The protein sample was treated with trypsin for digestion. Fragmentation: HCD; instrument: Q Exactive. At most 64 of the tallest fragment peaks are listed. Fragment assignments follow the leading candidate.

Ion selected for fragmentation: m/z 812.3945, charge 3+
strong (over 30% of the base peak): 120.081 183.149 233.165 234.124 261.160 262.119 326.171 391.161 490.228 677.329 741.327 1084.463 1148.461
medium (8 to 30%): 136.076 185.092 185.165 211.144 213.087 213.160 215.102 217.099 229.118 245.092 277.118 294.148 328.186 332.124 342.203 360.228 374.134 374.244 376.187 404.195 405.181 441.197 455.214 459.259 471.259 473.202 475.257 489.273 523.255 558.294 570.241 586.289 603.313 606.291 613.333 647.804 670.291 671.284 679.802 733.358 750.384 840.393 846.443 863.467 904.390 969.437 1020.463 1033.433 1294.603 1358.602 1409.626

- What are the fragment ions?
  294.148 [y2 +M(+15.99)K]; 523.255 [y4 +TQ]; 670.291 [y5 +M(+15.99)]; 741.327 [y6 +A]; 904.390 [y7 +Y]; 1033.433 [y8 +E]; 1148.461 [y9 +D]; 1358.602 [y11 +PI]; 679.802 [y11 2+]; 262.119 [b2 +NF]; 391.161 [b3 +E]; 490.228 [b4 +V]; 603.313 [b5 +L]; 750.384 [b6 +F]; 863.467 [b7 +L]; 404.195 [y3-H2O]; 405.181 [y3-NH3]; 459.259 [y4-CH4SO]; 606.291 [y5-CH4SO]; 677.329 [y6-CH4SO]; 840.393 [y7-CH4SO]; 969.437 [y8-CH4SO]; 1084.463 [y9-CH4SO]; 1294.603 [y11-CH4SO]; 647.804 [y11-CH4SO 2+]; 671.284 [y11-NH3 2+]; 1409.626 [y12-CH4SO]; 245.092 [b2-NH3]; 374.134 [b3-NH3]; 473.202 [b4-NH3]; 586.289 [b5-NH3]; 733.358 [b6-NH3]; 846.443 [b7-NH3]; 234.124 [a2]; 183.149 [PI-CO internal]; 185.092 [DP-CO internal]; 185.165 [VL-CO internal]; 211.144 [PI internal]; 213.087 [DP internal]; 213.160 [VL internal]; 215.102 [VD internal]; 229.118 [EV internal]; 233.165 [LF-CO internal]; 261.160 [LF internal]; 277.118 [FE internal]; 326.171 [DPI internal]; 328.186 [LVD internal]; 342.203 [EVL internal]; 360.228 [VLF internal]; 374.244 [LFL internal]; 376.187 [FEV internal]; 441.197 [DPID internal]; 455.214 [PIDE internal]; 475.257 [FLVD internal]; 489.273 [FEVL internal]; 120.081 [immonium F]; 136.076 [immonium Y]

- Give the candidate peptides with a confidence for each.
  1. NFEVLFLVDPIDEYAM(+15.99)TQM(+15.99)K (99%)

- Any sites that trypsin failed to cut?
  None present.

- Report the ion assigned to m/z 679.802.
  The peak at m/z 679.802 is the ion y11 2+, which here means the last 11 residues (PIDEYAMTQMK), charge 2+.

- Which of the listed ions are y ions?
  y2, y4, y5, y6, y7, y8, y9 and y11.

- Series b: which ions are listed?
  b2, b3, b4, b5, b6 and b7.